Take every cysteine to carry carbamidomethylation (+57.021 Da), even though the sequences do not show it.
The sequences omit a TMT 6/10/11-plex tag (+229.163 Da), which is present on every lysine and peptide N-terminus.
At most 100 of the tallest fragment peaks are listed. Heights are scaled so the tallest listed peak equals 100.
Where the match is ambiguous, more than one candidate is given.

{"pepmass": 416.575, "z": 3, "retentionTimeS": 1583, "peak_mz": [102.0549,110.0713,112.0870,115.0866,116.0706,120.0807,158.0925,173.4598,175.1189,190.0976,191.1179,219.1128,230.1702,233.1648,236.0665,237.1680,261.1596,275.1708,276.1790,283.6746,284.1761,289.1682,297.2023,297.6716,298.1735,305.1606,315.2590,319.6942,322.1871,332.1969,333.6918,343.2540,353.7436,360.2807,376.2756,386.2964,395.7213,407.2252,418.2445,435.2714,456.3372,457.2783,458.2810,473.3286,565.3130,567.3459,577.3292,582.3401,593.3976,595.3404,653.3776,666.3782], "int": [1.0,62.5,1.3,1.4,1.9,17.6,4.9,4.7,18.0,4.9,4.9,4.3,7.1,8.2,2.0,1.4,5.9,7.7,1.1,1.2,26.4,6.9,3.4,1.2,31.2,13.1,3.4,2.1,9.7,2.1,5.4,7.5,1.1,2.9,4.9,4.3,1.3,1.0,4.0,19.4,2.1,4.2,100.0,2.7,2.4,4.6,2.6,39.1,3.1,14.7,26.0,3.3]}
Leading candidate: LDHAFLFR
Match confidence: 99%
Modified residues: only the fixed ones | Molecular formula: C57[13C]4H91N14[15N]O13 | Calculated mass: 1246.7025 Da | Matched intensity: 83% | Backbone bonds with an ion: 7 of 7 | Species: Homo sapiens
Assignments:
| m/z | ion |
|---|---|
| 175.1189 | y1 |
| 322.1871 | y2 |
| 435.2714 | y3 |
| 582.3401 | y4 |
| 653.3776 | y5 |
| 395.7213 | y6++ |
| 343.2540 | b1 |
| 458.2810 | b2 |
| 595.3404 | b3 |
| 298.1735 | b3++ |
| 666.3782 | b4 |
| 333.6918 | b4++ |
| 407.2252 | b5++ |
| 158.0925 | y1-NH3 |
| 305.1606 | y2-NH3 |
| 418.2445 | y3-NH3 |
| 565.3130 | y4-NH3 |
| 577.3292 | b3-H2O |
| 289.1682 | b3-H2O++ |
| 315.2590 | a1 |
| 567.3459 | a3 |
| 191.1179 | internal-AF-CO |
| 219.1128 | internal-AF |
| 233.1648 | internal-FL-CO |
| 261.1596 | internal-FL |
| 332.1969 | internal-AFL |
| 110.0713 | immonium H |
| 112.0870 | immonium R-NH3 |
| 120.0807 | immonium F |
| 230.1702 | intact tag |

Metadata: This sample is of Homo sapiens origin. Experimental condition: material: sperm from semen; clinical group: normal. Peptides were generated by digestion with trypsin. Spectra were acquired by HCD fragmentation; the instrument was Orbitrap Fusion.